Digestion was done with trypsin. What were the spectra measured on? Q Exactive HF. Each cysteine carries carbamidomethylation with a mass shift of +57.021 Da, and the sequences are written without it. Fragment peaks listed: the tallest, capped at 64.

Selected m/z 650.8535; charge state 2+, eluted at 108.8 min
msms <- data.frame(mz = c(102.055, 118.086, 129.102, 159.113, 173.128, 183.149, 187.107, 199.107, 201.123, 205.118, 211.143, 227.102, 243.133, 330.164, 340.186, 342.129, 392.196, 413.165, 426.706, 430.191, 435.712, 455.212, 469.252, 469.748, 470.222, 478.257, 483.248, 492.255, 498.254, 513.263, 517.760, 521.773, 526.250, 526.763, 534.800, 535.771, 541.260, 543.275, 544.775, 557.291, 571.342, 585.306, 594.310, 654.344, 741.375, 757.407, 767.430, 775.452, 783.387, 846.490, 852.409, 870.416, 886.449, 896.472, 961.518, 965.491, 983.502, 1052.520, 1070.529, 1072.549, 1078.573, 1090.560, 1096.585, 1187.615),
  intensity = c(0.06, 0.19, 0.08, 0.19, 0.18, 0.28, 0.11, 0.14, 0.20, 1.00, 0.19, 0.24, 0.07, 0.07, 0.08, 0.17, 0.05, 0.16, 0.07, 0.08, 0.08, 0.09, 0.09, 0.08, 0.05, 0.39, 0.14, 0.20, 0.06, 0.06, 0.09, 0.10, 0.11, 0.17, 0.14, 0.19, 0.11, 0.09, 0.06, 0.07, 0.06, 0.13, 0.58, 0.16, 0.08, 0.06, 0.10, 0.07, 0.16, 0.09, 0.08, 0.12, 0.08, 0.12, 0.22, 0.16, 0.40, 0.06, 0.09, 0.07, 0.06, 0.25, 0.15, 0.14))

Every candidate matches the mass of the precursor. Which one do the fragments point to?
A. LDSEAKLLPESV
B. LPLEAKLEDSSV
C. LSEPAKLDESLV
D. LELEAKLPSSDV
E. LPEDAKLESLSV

Selected: E, LPEDAKLESLSV.

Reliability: firm
Marked peaks: immonium E (102.055) | y_1 (118.086) | int. SL-CO (173.128) | a_2 (183.149) | y_2-H2O (187.107) | int. PE-CO (199.107) | int. SL (201.123) | y_2 (205.118) | b_2 (211.143) | int. PE (227.102) | int. LE (243.133) | int. LES (330.164) | b_3 (340.186) | int. PED (342.129) | int. PEDA (413.165) | b_4 (455.212) | b_9-H2O++ (483.248) | b_9++ (492.255) | a_5 (498.254) | b_5 (526.250) | int. PEDAK (541.260) | y_11-H2O++ (585.306) | y_11++ (594.310) | b_6 (654.344) | b_7 (767.430) | y_7 (775.452) | y_8 (846.490) | b_8 (896.472) | y_9 (961.518) | b_9-H2O (965.491) | b_9 (983.502) | y_10-H2O (1072.549) | b_10-H2O (1078.573) | y_10 (1090.560) | b_10 (1096.585) | y_11 (1187.615)